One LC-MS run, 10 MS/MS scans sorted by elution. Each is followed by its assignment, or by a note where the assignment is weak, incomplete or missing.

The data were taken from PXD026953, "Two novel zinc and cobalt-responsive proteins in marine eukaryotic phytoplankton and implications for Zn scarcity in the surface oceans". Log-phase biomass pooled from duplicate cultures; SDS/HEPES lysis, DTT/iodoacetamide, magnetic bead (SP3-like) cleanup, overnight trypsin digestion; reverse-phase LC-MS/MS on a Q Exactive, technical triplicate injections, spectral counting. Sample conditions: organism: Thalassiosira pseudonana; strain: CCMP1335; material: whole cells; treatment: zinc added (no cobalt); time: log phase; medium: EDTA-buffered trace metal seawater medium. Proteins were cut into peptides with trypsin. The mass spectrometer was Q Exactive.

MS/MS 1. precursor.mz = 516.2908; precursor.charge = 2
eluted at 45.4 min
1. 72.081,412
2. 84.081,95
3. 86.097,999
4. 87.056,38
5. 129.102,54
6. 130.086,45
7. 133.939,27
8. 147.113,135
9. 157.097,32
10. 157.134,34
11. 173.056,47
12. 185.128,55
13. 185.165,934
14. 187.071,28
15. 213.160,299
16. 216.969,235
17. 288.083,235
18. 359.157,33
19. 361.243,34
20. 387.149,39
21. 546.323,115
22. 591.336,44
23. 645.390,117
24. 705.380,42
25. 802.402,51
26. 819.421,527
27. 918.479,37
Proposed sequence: LVNNTETIK
Confidence in the match: secure
Modifications: none
Intensity explained: 79%
Bonds covered: 6 of 8
Fragment ions:
72.08,imm V
84.08,imm K-NH3
86.10,imm L/I
87.06,imm N
129.10,y1-H2O
130.09,y1-NH3
147.11,y1
185.17,a2
213.16,b2
361.24,y3
591.34,y5
705.38,y6
802.40,y7-NH3
819.42,y7
918.48,y8

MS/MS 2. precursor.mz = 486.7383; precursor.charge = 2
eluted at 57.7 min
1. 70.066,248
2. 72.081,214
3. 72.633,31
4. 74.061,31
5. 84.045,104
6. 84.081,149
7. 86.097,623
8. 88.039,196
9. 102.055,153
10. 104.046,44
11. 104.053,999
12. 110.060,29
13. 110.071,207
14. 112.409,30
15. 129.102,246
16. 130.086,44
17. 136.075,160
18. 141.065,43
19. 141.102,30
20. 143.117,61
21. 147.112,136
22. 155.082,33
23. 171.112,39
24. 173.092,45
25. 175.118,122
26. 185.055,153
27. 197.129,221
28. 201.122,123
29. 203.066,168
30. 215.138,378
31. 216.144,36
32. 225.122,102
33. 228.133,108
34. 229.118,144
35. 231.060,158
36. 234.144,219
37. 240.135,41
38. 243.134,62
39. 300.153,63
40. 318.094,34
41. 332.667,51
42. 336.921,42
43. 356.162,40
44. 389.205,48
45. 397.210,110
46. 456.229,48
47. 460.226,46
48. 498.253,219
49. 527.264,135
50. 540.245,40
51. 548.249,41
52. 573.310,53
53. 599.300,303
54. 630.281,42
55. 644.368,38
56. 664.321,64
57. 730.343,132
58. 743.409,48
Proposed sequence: ELMTTYSK
Confidence in the match: secure
Modifications: none
Intensity explained: 57%
Bonds covered: 6 of 7
Fragment ions:
74.06,imm T
84.05,imm E-H2O
84.08,imm K-NH3
86.10,imm L/I
102.06,a1
104.05,imm M
129.10,y1-H2O
130.09,y1-NH3
136.08,imm Y
147.11,y1
215.14,a2
225.12,b2-H2O
234.14,y2
243.13,b2
300.15,y5 2+
356.16,b3-H2O
397.21,y3
498.25,y4
599.30,y5
730.34,y6

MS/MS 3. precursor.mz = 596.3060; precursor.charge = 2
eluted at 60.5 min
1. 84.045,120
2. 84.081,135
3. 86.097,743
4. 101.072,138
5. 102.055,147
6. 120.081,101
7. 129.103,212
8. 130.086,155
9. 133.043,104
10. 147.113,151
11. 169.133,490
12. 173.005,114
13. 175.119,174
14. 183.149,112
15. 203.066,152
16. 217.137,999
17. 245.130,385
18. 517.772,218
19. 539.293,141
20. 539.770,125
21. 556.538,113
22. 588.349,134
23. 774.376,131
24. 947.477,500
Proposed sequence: LMETEGLKDR
Confidence in the match: secure
Modifications: none
Intensity explained: 62%
Bonds covered: 5 of 9
Fragment ions:
84.05,imm E-H2O
84.08,imm K-NH3
86.10,imm L/I
102.06,imm E
175.12,y1
217.14,a2
245.13,b2
539.77,y9 2+
588.35,y5
774.38,b7
947.48,y8

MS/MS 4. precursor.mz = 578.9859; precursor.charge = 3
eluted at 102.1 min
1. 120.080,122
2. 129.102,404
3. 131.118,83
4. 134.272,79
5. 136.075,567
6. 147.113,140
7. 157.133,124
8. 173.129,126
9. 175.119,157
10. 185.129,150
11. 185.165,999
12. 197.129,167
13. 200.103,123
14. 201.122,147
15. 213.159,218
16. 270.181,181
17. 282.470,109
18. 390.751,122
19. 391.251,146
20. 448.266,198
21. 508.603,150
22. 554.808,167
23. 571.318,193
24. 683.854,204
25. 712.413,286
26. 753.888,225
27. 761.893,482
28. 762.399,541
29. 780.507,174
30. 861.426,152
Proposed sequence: LVGVC(cam)VPDDRPRPVR
Confidence in the match: probable
Modifications: carbamidomethylation on C5
Intensity explained: 45%
Bonds covered: 6 of 14
Fragment ions:
175.12,y1
185.17,a2
213.16,b2
270.18,b3
390.75,y6 2+
448.27,y7 2+
683.85,y11 2+
761.89,y13 2+
762.40,y13 2+ M+1

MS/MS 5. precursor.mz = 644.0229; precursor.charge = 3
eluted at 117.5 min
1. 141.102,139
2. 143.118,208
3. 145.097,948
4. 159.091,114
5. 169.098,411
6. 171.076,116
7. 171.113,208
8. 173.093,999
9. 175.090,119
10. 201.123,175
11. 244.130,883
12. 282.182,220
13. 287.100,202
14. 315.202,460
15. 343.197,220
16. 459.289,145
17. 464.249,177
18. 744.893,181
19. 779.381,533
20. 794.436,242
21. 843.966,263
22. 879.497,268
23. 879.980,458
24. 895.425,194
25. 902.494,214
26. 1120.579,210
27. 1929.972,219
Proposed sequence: TAAVVALTSVDKADEAQLK
Confidence in the match: probable
Modifications: none
Intensity explained: 61%
Bonds covered: 6 of 18
Fragment ions:
143.12,AV-CO internal
145.10,a2
171.11,AV internal
173.09,b2
244.13,b3
315.20,a4
343.20,b4
459.29,y4
744.89,y14 2+
794.44,y15 2+
843.97,y16 2+
879.50,y17 2+
902.49,y8

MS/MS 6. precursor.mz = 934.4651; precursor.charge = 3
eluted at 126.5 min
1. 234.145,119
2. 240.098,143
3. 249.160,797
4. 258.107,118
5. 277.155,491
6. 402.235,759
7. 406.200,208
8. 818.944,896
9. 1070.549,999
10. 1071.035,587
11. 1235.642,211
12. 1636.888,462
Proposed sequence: YLEQQSEESAPPELKEEDLALPASK
Confidence in the match: probable
Modifications: none
Intensity explained: 86%
Bonds covered: 6 of 24
Fragment ions:
234.15,y2
240.10,EQ-H2O internal
249.16,a2
258.11,EQ internal
277.16,b2
402.24,y4
406.20,b3
818.94,y15 2+
1070.55,y20 2+
1636.89,y15

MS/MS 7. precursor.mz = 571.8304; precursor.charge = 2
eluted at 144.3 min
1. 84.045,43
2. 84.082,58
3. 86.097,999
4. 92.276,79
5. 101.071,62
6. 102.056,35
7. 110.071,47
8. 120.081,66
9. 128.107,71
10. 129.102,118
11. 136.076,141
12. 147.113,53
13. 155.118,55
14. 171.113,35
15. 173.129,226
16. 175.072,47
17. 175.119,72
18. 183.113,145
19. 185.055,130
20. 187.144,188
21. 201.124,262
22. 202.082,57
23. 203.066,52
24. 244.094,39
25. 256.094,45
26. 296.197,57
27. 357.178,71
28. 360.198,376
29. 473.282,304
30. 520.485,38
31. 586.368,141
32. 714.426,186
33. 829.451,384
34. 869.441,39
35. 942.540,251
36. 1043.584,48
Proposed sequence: VTIDQLIGGAR
Confidence in the match: secure
Modifications: none
Intensity explained: 74%
Bonds covered: 8 of 10
Fragment ions:
84.05,imm Q-NH3
86.10,imm L/I
101.07,imm Q
171.11,IG internal
173.13,a2
175.12,y1
183.11,b2-H2O
201.12,b2
244.09,DQ internal
296.20,b3-H2O
357.18,IDQ internal
360.20,y4
473.28,y5
586.37,y6
714.43,y7
829.45,y8
942.54,y9
1043.58,y10

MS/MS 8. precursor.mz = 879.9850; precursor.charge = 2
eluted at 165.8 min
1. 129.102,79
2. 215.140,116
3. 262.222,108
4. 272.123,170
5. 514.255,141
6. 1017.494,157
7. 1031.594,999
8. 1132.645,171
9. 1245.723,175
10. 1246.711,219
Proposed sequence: EIDGVLTPTNNFVLVK
Confidence in the match: uncertain
Fragment ions:
129.10,y1-H2O
215.14,a2
272.12,DGV internal
514.26,b5
1031.59,y9
1132.65,y10
1245.72,y11

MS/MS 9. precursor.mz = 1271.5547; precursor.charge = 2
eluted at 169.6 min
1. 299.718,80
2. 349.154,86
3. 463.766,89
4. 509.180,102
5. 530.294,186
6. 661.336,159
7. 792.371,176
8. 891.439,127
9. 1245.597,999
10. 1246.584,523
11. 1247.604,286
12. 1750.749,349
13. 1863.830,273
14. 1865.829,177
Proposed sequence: GIC(cam)SNFLC(cam)DTEPGAEVMMTGPAGK
Confidence in the match: probable
Modifications: carbamidomethylation on C3 and carbamidomethylation on C8
Intensity explained: 66%
Bonds covered: 7 of 23
Fragment ions:
509.18,C(cam)SNF internal
530.29,y6
661.34,y7
792.37,b7
891.44,y9
1245.60,y13
1750.75,b16
1863.83,y18

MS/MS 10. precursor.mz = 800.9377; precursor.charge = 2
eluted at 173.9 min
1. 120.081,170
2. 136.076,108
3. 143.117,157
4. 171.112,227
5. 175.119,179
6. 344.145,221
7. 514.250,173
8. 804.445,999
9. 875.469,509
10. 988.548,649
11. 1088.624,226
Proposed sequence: AVVDEVLAPAFLSNR
Confidence in the match: probable
Modifications: none
Intensity explained: 91%
Bonds covered: 6 of 14
Fragment ions:
120.08,imm F
143.12,a2
171.11,b2
175.12,y1
344.15,VDE internal
514.25,b5
804.45,y7
875.47,y8
988.55,y9